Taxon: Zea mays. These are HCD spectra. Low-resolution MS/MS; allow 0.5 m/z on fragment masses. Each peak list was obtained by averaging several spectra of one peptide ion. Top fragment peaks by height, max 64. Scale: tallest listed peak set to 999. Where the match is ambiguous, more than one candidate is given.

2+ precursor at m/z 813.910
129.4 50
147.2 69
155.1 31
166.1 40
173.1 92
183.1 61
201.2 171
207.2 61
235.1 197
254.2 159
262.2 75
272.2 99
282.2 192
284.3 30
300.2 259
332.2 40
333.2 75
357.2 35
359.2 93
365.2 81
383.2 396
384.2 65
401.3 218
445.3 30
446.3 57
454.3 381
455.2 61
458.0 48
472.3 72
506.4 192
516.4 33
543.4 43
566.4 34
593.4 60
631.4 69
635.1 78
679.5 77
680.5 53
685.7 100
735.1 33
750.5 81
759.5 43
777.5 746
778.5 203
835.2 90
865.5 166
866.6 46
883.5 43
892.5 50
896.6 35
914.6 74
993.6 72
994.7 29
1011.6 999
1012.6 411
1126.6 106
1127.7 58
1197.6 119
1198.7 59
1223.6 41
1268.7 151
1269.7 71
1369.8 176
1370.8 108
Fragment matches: y1 +K (147.2); y2 +D (262.2); y3 +A (333.2); y4 +L (446.3); y5 +F (593.4); y7 +PS (777.5); y8 +H (914.6); y8 2+ (458.0); y9 +P (1011.6); y9 2+ (506.4); y10 +D (1126.6); y11 +A (1197.6); y12 +A (1268.7); y12 2+ (635.1); y13 +T (1369.8); y13 2+ (685.7); y14 2+ +V (735.1); b4 (359.2); y7-H2O (759.5); y8-H2O (896.6); y9-H2O (993.6); y7 13C (778.5); y9-H2O 13C (994.7); y9 13C (1012.6); y10 13C (1127.7); y11 13C (1198.7); y12 13C (1269.7); y13 13C (1370.8)
Top hit: GTVTAADPHPSFLADK, probability 99%
Modifications: none
Molecular formula: C72H111N19O24
Calculated monoisotopic mass: 1625.8049 Da
Intensity explained: 54%
Residues the ladder does not order: G1-T2, P10-S11